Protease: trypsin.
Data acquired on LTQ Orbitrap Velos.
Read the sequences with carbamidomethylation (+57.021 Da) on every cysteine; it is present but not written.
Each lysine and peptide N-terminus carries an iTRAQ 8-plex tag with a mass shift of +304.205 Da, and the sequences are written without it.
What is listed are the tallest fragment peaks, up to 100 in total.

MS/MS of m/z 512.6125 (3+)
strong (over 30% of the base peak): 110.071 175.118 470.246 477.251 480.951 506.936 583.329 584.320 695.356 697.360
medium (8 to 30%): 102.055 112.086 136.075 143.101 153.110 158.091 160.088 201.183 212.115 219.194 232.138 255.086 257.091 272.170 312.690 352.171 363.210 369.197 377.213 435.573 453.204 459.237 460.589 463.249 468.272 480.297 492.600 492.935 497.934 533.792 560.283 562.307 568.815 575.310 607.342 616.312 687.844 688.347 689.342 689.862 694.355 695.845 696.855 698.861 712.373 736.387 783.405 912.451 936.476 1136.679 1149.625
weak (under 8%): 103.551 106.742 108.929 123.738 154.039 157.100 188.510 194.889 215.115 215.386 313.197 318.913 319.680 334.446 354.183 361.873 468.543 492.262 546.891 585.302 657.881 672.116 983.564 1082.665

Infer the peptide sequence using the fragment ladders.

Precursor m/z 512.6125, charge 3+, neutral mass 1534.816 Da.

The y series goes from the C-terminus, and its starting value is water plus a proton (19.018):
y1 175.118: +156.100 = R
y2 232.138: +57.020 = G
y3 369.197: +137.059 = H
y4 470.246: +101.049 = T
y5 583.329: +113.083 = L/I
y6 712.373: +129.044 = E
y7 783.405: +71.032 = A
y8 912.451: +129.046 = E
Remainder from the last y ion to MH+: 623.37 = maybe R + Y, after taking off the terminal +304.21; order not shown

What the steps support is <gap 623.37>EAELTHGR; they leave the rest open. I and L are not distinguished.

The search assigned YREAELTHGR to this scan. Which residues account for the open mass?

The gap of 623.37 is [iTRAQ8plex]-YR, calculated 623.370.
Its calculated mass is 1534.816 Da, and the precursor gives 1534.816.

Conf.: 99%
Assignments: 175.12 y1; 232.14 y2; 369.20 y3; 470.25 y4; 583.33 y5; 712.37 y6; 783.41 y7; 912.45 y8; 468.27 b1; 312.69 b2++; 377.21 b3++; 477.25 b5++; 533.79 b6++; 584.32 b7++; 158.09 y1-NH3; 215.12 y2-NH3; 352.17 y3-NH3; 694.36 y6-H2O; 607.34 b2-NH3; 736.39 b3-NH3; 936.48 b5-NH3; 1149.63 b7-H2O; 575.31 b7-H2O++; 506.94 p-NH3+++; 102.06 imm E; 110.07 imm H; 112.09 imm R-NH3; 136.08 imm Y